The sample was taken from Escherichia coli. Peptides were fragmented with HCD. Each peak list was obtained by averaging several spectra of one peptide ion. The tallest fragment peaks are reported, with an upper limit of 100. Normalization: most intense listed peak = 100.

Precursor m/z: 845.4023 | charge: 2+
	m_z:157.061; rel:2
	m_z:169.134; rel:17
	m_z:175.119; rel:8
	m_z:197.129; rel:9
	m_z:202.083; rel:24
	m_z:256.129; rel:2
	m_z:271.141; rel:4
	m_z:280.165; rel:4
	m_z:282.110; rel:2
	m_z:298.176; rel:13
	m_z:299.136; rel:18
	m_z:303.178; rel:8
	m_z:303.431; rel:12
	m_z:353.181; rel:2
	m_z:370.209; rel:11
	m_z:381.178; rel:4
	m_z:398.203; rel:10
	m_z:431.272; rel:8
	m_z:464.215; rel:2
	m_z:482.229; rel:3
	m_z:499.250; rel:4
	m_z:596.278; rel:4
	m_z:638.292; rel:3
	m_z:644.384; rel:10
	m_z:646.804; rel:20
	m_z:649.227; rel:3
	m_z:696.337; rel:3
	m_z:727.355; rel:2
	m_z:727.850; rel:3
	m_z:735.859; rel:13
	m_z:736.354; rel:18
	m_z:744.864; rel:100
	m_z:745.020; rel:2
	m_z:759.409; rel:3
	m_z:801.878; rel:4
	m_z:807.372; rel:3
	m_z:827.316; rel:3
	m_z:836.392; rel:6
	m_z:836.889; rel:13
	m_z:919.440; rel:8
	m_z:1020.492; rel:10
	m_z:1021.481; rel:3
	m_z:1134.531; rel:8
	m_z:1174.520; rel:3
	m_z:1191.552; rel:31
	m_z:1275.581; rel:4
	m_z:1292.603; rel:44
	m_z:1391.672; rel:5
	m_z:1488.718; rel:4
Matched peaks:
y1 +R	175.12
y2 +Q	303.18
y3 +K	431.27
y5 +NV	644.38
y6 +D	759.41
y7 +C(+57.02)	919.44
y8 +T	1020.49
y9 +N	1134.53
y10 +G	1191.55
y10^2+	596.28
y11 +T	1292.60
y11^2+	646.80
y12 +V	1391.67
y12^2+	696.34
y13 +P	1488.72
y13^2+	744.86
y14^2+ +N	801.88
b2 +SN	202.08
b3 +P	299.14
b4 +V	398.20
b5 +T	499.25
y10-NH3	1174.52
y11-NH3	1275.58
y11-NH3^2+	638.29
y13-H2O^2+	735.86
y13-NH3^2+	736.35
b3-NH3	282.11
b4-NH3	381.18
b5-NH3	482.23
a3	271.14
a4	370.21
precursor-H2O^2+	836.39
precursor-NH3^2+	836.89
int PV-CO	169.13
int PV	197.13
int PVT-H2O	280.17
int PVT	298.18
y8 isotope	1021.48
Sequence: SNPVTGNTC(+57.02)DNVKQR
Assignment confidence: high
Mods: carbamidomethylation on C9; Chemical formula: C66H112N24O26S; Explained intensity: 93%; Backbone bonds with an ion: 13 of 14; Organism: Escherichia coli